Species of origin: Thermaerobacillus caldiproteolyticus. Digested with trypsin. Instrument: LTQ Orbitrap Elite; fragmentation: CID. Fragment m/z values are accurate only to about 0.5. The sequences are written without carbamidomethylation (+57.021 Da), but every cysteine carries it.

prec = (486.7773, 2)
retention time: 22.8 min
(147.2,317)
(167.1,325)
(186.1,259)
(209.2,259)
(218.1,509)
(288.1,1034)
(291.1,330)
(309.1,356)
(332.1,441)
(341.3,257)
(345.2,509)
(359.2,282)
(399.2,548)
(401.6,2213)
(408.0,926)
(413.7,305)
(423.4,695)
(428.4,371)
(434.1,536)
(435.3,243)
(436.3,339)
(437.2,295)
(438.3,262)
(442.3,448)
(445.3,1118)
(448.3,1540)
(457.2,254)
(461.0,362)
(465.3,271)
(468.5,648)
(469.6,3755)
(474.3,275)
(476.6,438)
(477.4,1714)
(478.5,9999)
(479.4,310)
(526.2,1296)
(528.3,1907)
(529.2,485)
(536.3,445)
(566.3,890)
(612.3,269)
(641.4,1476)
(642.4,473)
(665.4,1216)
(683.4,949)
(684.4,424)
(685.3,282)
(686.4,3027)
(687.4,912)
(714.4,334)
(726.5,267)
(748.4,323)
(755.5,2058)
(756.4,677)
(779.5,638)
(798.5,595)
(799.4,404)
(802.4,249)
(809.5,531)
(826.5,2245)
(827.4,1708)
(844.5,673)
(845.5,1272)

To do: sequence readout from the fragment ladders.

The precursor's neutral mass is 971.540 Da, given m/z 486.7773 and charge 2+.

y-ion ladder, read starting at the C-terminus, from H2O plus a proton (19.018):
y1 147.2: +128.2 = K/Q
y2 218.1: +70.9 = A
y3 332.1: +114.0 = N
y4 445.3: +113.2 = L/I
Final y -> MH+: 527.2 = an unassigned stretch

The b-ion series, read from the N-terminus, with a start of 1.007 (one proton):
b? 399.2: +398.2 = an unassigned stretch
b? 528.3: +129.1 = E
b? 641.4: +113.1 = L/I
b? 755.5: +114.1 = N
b? 826.5: +71.0 = A
What remains between the final b ion and the whole peptide (MH+, less water)? 128.0 = K/Q

That gives <gap 398.2>ELNA(K/Q); these steps do not settle the rest. L = Leu or Ile.

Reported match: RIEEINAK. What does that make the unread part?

398.2 Da is RIE, whose residues add up to 398.228.
The peptide's calculated mass is 971.540 Da.

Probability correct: 98%
Annotation: 147.2 -> y1, 218.1 -> y2, 332.1 -> y3, 445.3 -> y4, 288.1 -> y5^2+, 399.2 -> b3, 528.3 -> b4, 641.4 -> b5, 755.5 -> b6, 826.5 -> b7, 428.4 -> y4-17, 686.4 -> y6-17, 809.5 -> b7-17, 529.2 -> b4 isotope, 642.4 -> b5 isotope, 687.4 -> y6-17 isotope, 756.4 -> b6 isotope